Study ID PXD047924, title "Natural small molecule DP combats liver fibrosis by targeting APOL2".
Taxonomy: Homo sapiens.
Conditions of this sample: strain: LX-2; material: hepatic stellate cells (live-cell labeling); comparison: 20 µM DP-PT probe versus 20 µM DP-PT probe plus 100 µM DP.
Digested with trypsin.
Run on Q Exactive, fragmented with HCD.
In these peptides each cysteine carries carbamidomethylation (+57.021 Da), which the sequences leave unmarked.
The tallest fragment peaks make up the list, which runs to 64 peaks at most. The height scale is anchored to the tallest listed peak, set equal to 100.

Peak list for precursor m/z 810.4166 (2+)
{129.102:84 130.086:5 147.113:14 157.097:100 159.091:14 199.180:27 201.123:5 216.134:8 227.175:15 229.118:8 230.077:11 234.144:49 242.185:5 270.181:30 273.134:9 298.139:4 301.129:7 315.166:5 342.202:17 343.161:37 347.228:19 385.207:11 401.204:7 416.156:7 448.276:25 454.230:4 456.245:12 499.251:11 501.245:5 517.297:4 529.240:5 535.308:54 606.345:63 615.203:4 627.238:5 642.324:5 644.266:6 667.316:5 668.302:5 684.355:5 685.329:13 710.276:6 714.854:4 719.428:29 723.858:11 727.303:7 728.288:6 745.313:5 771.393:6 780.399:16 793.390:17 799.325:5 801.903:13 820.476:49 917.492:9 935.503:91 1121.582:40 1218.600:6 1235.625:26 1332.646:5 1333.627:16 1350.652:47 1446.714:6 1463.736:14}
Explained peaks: 129.102 = a1, 130.086 = y1-17, 147.113 = y1, 157.097 = b1, 159.091 = immonium W, 201.123 = int LS, 216.134 = y2-18, 229.118 = int LD, 230.077 = int DN, 234.144 = y2, 242.185 = a2, 270.181 = b2, 273.134 = int NW-28, 301.129 = int NW, 343.161 = int LDN, 347.228 = y3, 385.207 = b3, 401.204 = int DTLA, 416.156 = int DNW, 448.276 = y4, 499.251 = b4, 517.297 = y5-18, 529.240 = int LDNW, 535.308 = y5, 606.345 = y6, 667.316 = b5-18, 668.302 = b5-17, 685.329 = b5, 719.428 = y7, 723.858 = y13-17(2+), 801.903 = parent-17(2+), 820.476 = y8, 917.492 = y9-18, 935.503 = y9, 1121.582 = y10, 1218.600 = y11-17, 1235.625 = y11, 1332.646 = y12-18, 1333.627 = y12-17, 1350.652 = y12, 1446.714 = y13-17, 1463.736 = y13
What it could be:
* (+43.01)-LLDNWDTLASTLSK	medium